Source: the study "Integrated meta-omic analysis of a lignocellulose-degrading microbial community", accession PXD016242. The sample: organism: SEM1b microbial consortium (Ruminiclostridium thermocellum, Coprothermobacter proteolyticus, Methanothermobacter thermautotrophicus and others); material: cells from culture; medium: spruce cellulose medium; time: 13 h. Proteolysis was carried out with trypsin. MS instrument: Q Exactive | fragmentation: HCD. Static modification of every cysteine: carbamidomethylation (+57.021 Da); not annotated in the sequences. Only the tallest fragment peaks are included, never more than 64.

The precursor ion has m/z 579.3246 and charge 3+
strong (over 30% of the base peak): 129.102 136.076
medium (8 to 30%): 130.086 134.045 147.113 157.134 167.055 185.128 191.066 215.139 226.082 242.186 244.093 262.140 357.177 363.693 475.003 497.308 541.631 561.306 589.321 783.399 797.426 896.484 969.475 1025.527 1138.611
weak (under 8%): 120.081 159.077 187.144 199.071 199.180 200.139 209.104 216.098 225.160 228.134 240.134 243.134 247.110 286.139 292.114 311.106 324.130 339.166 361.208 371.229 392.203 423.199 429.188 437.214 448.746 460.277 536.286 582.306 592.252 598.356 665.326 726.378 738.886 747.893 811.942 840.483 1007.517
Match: LKENLIELGHEVVDK [0.99]
Theoretical neutral mass: 1734.9516 Da
Precursor mass error: +0.2 ppm
Intensity explained: 55%
Bonds covered: 13 of 14
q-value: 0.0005
Protein: Ribose 5-phosphate isomerase B (rpiB, B5Y8G5)
Species: Coprothermobacter proteolyticus
Measured neutral mass: 1734.952 Da
Labelled peaks: 129.102 -> y1-H2O | 1025.527 -> y9 | 783.399 -> y7 | 147.113 -> y1 | 262.140 -> y2 | 357.177 -> int ENL | 130.086 -> y1-NH3 | 541.631 -> y14 3+ | 896.484 -> y8 | 242.186 -> b2 | 1138.611 -> y10 | 589.321 -> y5 | 363.693 -> y6 2+ | 598.356 -> b5 | 747.893 -> y13 2+ | 371.229 -> b3 | 1007.517 -> y9-H2O | 361.208 -> y3 | 339.166 -> int ENL-H2O | 726.378 -> y6 | 460.277 -> y4 | 738.886 -> y13-H2O 2+ | 448.746 -> y8 2+ | 324.130 -> int GHE | 423.199 -> int GHEV | 840.483 -> b7 | 225.160 -> b2-NH3 | 811.942 -> y14 2+ | 392.203 -> y7 2+ | 437.214 -> int ELGH